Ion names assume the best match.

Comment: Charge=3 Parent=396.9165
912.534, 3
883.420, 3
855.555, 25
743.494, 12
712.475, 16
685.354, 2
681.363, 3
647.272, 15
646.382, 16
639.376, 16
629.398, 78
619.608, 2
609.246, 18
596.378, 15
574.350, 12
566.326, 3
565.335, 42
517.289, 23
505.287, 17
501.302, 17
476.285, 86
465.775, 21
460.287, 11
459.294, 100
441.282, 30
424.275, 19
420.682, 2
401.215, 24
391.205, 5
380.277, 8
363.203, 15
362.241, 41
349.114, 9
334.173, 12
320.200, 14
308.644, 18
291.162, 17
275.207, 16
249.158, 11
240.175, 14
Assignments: 275.207 (y2 +KK) | 362.241 (y3 +S) | 459.294 (y4 +P) | 629.398 (y6 +GL) | 855.555 (y8 +IL) | 334.173 (b3 +IGY) | 441.282 (y4-H2O) | 501.302 (y9-NH3²⁺)
Peptide: IGYILGLPSKK
Confidence: very strong, 99%
PTMs: none; Elemental formula: C57H97N13O14; Theoretical neutral mass: 1187.7278 Da; Mass error: -0.1 ppm; Bonds covered: 5 of 10; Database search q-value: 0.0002; Observed mass: 1187.728 Da; Residues the ladder does not order: I1-Y3, G6-L7

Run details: Species: Flavobacterium johnsoniae. The proteins were cleaved with trypsin. Tandem mass spectra were obtained on timsTOF Pro.